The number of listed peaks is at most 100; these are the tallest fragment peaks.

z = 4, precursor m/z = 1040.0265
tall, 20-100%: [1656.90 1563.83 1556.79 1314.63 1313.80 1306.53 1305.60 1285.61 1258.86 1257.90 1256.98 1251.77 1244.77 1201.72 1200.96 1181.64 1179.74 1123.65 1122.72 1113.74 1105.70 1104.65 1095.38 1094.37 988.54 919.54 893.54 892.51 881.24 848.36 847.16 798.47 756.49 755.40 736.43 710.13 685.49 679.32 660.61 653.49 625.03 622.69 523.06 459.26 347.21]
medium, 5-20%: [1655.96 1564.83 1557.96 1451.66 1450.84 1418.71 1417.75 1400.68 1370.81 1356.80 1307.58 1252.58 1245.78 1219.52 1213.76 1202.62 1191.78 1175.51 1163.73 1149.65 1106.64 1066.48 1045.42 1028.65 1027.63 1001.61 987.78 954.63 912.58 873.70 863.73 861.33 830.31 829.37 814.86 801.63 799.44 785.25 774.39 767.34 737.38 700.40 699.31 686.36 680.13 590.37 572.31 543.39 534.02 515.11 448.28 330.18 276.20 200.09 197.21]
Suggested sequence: QAFQGDSIPVFDLLILGVGPDGHTC[Nethylmaleimide]SLFPDHPLLQER (very strong, 98%)
Mass error: +1.0 ppm
Share of listed intensity explained: 26%
Backbone bonds with an ion: 13 of 36
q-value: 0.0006
Protein's organism: Homo sapiens
Measured neutral mass: 4156.077 Da
Fragment assignments: 1122.72 = y19^2 | 1200.96 = y21^2 | 1094.37 = y18^2 | 1104.65 = y9 | 1313.80 = y23^2 | 892.51 = y7 | 893.54 = y7 13C | 755.40 = y6 | 1305.60 = b12 | 1306.53 = b12 13C | 347.21 = b3 | 1251.77 = y10 | 1105.70 = y9 13C | 1655.96 = y29^2 | 1418.71 = b13 | 1400.68 = b13-18 | 200.09 = b2 | 1252.58 = y10 13C | 829.37 = b8-18

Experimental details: The study covers Homo sapiens and Mus musculus. Experimental condition: extract: in-gel tryptic digest. The sample was digested using trypsin. Fragmentation by HCD; spectra measured on Orbitrap Fusion Lumos. The fragment scans are low resolution (about ±0.5 m/z).